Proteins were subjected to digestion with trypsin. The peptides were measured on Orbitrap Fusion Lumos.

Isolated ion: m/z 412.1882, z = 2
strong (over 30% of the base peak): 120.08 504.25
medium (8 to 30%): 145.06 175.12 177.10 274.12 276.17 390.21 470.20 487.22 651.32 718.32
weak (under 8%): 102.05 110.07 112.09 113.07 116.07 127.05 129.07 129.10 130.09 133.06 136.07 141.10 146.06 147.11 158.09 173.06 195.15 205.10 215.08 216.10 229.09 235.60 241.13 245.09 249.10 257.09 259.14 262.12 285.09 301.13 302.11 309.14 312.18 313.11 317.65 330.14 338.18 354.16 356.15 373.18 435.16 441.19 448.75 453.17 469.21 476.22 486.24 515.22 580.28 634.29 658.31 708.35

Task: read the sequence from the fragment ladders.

With m/z 412.1882 and charge 2+, the precursor has a neutral mass of 822.362 Da.

From a start of water plus a proton (19.018), the y ions read from the C-terminal end:
y1 175.12: +156.10 = R
y2 276.17: +101.05 = T
y3 390.21: +114.04 = N
y4 504.25: +114.04 = N
y5 651.32: +147.07 = F
y6 708.35: +57.03 = G
From the end of the y ladder to the whole peptide (MH+): 115.02 = D

The matched peptide is DGFNNTR, calculated mass 822.362 Da.

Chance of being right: 0.99
Annotation:
* 112.09 = immonium R-NH3
* 120.08 = immonium F
* 145.06 = a(2)
* 158.09 = y(1)-NH3
* 173.06 = b(2)
* 175.12 = y(1)
* 177.10 = internal GF-CO
* 205.10 = internal GF
* 216.10 = internal NT
* 229.09 = internal NN
* 259.14 = y(2)-NH3
* 262.12 = internal FN
* 276.17 = y(2)
* 302.11 = b(3)-H2O
* 317.65 = y(5)-NH3^2
* 330.14 = internal NNT
* 373.18 = y(3)-NH3
* 390.21 = y(3)
* 486.24 = y(4)-H2O
* 487.22 = y(4)-NH3
* 504.25 = y(4)
* 634.29 = y(5)-NH3
* 651.32 = y(5)
* 708.35 = y(6)